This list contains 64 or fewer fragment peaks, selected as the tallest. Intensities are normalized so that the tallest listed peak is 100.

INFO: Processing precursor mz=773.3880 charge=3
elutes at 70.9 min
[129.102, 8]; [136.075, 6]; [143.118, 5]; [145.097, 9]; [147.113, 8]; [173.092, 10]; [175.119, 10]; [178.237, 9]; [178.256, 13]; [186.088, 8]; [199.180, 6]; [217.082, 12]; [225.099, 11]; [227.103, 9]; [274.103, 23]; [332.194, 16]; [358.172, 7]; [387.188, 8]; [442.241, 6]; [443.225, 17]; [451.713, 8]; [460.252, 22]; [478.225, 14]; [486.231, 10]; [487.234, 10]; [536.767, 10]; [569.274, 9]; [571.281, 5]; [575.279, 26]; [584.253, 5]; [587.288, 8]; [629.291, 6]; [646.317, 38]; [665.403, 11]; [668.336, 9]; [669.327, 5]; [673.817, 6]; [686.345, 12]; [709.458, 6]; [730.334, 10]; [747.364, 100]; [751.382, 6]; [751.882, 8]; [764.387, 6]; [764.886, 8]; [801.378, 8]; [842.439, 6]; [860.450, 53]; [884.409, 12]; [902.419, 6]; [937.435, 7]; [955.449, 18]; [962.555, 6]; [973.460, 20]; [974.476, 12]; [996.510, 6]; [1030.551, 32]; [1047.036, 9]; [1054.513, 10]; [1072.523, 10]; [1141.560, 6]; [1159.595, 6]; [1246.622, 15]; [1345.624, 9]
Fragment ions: 129.102 [y1-18], 145.097 [a2], 147.113 [y1], 173.092 [b2], 186.088 [internal-GQ], 217.082 [internal-DT], 274.103 [internal-SEG], 332.194 [y3], 358.172 [b4], 387.188 [internal-VDTA], 442.241 [y4-18], 443.225 [y4-17], 460.252 [y4], 486.231 [b5], 569.274 [b6-18], 575.279 [y5], 629.291 [y6-17], 646.317 [y6], 668.336 [b7-18], 669.327 [b7-17], 686.345 [b7], 730.334 [y7-17], 747.364 [y7], 801.378 [b8], 842.439 [y8-18], 860.450 [y8], 884.409 [b9-18], 902.419 [b9], 955.449 [b10-18], 973.460 [b10], 1030.551 [y10], 1054.513 [b11-18], 1072.523 [b11], 1141.560 [b12-18], 1159.595 [y11], 1246.622 [y12], 1345.624 [b14]
Peptide call: TAGQQTVDTAVSEGLITADQGQK
How sure: almost certain
Other contenders: n/a
Calculated mass: 2317.1397 Da
Share of listed intensity explained: 73%
Bond coverage: 18 of 22
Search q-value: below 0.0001
Observed mass: 2317.142 Da
Order taken from the database: T1-A2, G3-Q4, T6-V7, G21-Q22

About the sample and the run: Organism: Moorella thermoacetica ATCC 39073. The sample: strain: ATCC 39073. enzyme=trypsin. Tandem mass spectra were obtained on Orbitrap Fusion Lumos by means of HCD fragmentation.